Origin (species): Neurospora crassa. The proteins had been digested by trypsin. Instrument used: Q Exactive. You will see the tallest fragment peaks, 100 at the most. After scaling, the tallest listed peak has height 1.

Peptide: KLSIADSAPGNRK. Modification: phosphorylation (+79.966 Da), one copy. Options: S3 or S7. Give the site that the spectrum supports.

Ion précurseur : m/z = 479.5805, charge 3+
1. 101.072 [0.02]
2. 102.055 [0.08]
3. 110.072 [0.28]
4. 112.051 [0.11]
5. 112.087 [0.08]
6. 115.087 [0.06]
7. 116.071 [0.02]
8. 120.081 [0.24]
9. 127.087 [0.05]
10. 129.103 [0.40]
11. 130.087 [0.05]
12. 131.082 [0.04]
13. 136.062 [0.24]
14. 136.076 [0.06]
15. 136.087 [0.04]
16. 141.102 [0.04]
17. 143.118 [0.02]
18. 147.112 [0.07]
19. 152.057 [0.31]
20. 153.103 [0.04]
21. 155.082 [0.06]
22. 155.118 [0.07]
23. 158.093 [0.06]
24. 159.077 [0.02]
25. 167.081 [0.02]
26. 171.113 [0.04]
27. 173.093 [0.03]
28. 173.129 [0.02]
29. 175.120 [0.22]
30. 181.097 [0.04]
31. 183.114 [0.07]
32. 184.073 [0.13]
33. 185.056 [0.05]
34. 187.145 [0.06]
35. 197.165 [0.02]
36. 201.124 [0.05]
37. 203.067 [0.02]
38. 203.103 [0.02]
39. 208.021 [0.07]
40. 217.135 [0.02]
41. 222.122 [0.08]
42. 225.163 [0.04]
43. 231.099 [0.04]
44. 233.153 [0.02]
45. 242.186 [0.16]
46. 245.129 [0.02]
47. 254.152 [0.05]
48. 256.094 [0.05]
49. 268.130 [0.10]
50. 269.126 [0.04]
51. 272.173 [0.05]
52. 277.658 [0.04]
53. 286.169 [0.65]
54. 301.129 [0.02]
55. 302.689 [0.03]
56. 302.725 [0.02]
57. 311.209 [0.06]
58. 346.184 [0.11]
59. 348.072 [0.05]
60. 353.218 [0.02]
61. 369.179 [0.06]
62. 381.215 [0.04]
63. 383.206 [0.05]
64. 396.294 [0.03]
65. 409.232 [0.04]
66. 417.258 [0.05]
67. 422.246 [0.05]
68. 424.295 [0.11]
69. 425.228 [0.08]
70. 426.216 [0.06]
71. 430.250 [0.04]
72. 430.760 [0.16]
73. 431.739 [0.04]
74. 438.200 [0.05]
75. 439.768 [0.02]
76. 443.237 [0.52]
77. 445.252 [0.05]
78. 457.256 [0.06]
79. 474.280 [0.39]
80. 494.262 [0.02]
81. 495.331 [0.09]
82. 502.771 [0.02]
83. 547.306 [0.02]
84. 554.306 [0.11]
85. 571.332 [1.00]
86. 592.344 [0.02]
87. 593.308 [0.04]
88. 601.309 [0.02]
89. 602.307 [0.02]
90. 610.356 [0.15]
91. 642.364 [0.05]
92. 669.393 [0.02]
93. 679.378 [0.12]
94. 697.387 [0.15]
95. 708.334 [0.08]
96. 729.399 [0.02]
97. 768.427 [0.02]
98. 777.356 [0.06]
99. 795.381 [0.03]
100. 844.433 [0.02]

The ion evidence from b5 at 593.308, b6 at 708.334 and y7 at 729.399 matches a modified S3 and not a modification on S7. The modified site is S3, giving KLS[Phospho]IADSAPGNRK.

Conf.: very high, 99%
Matched peaks: 147.11 [y1], 417.26 [y3], 474.28 [y4], 571.33 [y5], 286.17 [y5^2+], 642.36 [y6], 729.40 [y7], 844.43 [y8], 242.19 [b2], 593.31 [b5], 708.33 [b6], 129.10 [y1-H2O], 130.09 [y1-NH3], 457.26 [y4-NH3], 554.31 [y5-NH3], 277.66 [y5-NH3^2+], 225.16 [b2-NH3], 311.21 [b3-H3PO4], 424.30 [b4-H3PO4], 495.33 [b5-H3PO4], 610.36 [b6-H3PO4], 697.39 [b7-H3PO4], 777.36 [b7-H2O], 768.43 [b8-H3PO4], 269.13 [int(PGN)], 425.23 [int(PGNR)], 112.09 [imm R-NH3]